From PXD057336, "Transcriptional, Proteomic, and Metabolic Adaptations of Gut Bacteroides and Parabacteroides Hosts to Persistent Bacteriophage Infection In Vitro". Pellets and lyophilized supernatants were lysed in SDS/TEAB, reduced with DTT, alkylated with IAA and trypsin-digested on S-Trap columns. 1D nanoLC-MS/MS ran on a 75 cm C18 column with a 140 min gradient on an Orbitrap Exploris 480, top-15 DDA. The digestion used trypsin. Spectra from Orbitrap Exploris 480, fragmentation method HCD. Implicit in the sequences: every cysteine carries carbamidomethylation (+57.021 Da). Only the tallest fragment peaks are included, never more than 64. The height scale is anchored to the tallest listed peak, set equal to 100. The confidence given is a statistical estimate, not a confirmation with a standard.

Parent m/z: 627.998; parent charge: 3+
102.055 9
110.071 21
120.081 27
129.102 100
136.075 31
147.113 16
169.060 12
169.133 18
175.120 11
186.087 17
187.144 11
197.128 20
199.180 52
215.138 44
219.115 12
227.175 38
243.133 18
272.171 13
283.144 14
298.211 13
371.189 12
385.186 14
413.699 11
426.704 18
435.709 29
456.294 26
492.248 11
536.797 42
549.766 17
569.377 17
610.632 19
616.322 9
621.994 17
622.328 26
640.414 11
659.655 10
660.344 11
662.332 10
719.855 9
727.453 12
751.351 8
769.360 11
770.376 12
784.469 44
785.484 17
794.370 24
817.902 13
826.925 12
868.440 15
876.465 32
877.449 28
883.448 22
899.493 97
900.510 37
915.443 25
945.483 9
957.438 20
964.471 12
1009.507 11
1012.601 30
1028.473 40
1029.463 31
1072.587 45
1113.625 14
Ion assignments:
102.055  imm(E)
110.071  imm(H)
175.120  y1
272.171  y2
298.211  internal LAL
385.186  b6++
426.704  b7-H2O++
435.709  b7++
456.294  y4
492.248  b8++
549.766  b9++
569.377  y5
621.994  precursor-H2O+++
622.328  precursor-NH3+++
640.414  y6
727.453  y7
751.351  b6-H2O
769.360  b6
784.469  y8
826.925  y15++
868.440  y16-H2O++
877.449  y16++
899.493  y9
1113.625  y11
Peptide matches:
  KTELCHTLN[Deamidated]GSALALPR (0.99)
Modified residues: deamidation on N9
Calculated monoisotopic mass: 1880.9778 Da
Explained intensity: 34%
Backbone bonds with an ion: 12 of 16
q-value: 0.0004
Measured neutral mass: 1880.972 Da
Order not shown by the fragments: E3-H6, A14-L15